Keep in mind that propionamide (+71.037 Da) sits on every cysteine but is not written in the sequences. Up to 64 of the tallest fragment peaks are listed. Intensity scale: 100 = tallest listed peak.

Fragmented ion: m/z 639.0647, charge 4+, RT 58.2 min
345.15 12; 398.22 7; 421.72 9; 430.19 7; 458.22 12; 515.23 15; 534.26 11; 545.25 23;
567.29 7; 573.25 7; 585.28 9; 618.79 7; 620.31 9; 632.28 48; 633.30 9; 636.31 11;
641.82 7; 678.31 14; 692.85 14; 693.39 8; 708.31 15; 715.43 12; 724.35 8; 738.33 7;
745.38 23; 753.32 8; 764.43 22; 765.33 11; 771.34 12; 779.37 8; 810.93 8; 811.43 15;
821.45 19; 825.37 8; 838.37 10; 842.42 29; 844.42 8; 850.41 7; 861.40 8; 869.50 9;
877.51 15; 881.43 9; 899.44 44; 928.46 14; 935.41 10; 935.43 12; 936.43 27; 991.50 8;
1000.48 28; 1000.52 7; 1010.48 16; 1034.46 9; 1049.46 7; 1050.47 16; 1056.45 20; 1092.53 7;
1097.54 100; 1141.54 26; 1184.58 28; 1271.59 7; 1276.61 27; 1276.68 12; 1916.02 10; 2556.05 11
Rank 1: YQKEEFCGLLSSPTGPLSSCHK (99%)
Modifications: only the fixed ones; Molecular formula: C111H173N29O36S2; Calculated monoisotopic mass: 2552.2039 Da; Bond coverage: 14 of 21; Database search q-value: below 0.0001; From protein: IgGFc-binding protein (FCGBP, Q9Y6R7); Taxon: Homo sapiens; Precursor neutral mass: 2552.230 Da
Fragment ions:
345.15 12 = unassigned; 398.22 7 = unassigned; 421.72 9 = y7^2+; 430.19 7 = unassigned; 458.22 12 = y3; 515.23 15 = unassigned; 534.26 11 = int KEEF; 545.25 23 = y4;
567.29 7 = unassigned; 573.25 7 = unassigned; 585.28 9 = b9^2+; 618.79 7 = unassigned; 620.31 9 = unassigned; 632.28 48 = y5; 633.30 9 = b10-NH3^2+; 636.31 11 = y12^2+;
641.82 7 = b10^2+; 678.31 14 = b5; 692.85 14 = y13^2+; 693.39 8 = unassigned; 708.31 15 = unassigned; 715.43 12 = unassigned; 724.35 8 = unassigned; 738.33 7 = unassigned;
745.38 23 = y6; 753.32 8 = unassigned; 764.43 22 = unassigned; 765.33 11 = unassigned; 771.34 12 = unassigned; 779.37 8 = unassigned; 810.93 8 = unassigned; 811.43 15 = unassigned;
821.45 19 = unassigned; 825.37 8 = b6; 838.37 10 = unassigned; 842.42 29 = y7; 844.42 8 = unassigned; 850.41 7 = unassigned; 861.40 8 = unassigned; 869.50 9 = unassigned;
877.51 15 = unassigned; 881.43 9 = y8-H2O; 899.44 44 = y8; 928.46 14 = unassigned; 935.41 10 = unassigned; 935.43 12 = unassigned; 936.43 27 = unassigned; 991.50 8 = unassigned;
1000.48 28 = y9; 1000.52 7 = unassigned; 1010.48 16 = unassigned; 1034.46 9 = unassigned; 1049.46 7 = unassigned; 1050.47 16 = unassigned; 1056.45 20 = b8; 1092.53 7 = unassigned;
1097.54 100 = y10; 1141.54 26 = unassigned; 1184.58 28 = y11; 1271.59 7 = y12; 1276.61 27 = unassigned; 1276.68 12 = unassigned; 1916.02 10 = unassigned; 2556.05 11 = unassigned

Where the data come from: This sample is of Homo sapiens origin. Sample conditions: material: cerebral cortex; clinical group: Alzheimer disease; extract: sarkosyl-insoluble fraction. Peptides were produced with trypsin as the protease. Mass spectrometer: timsTOF Pro.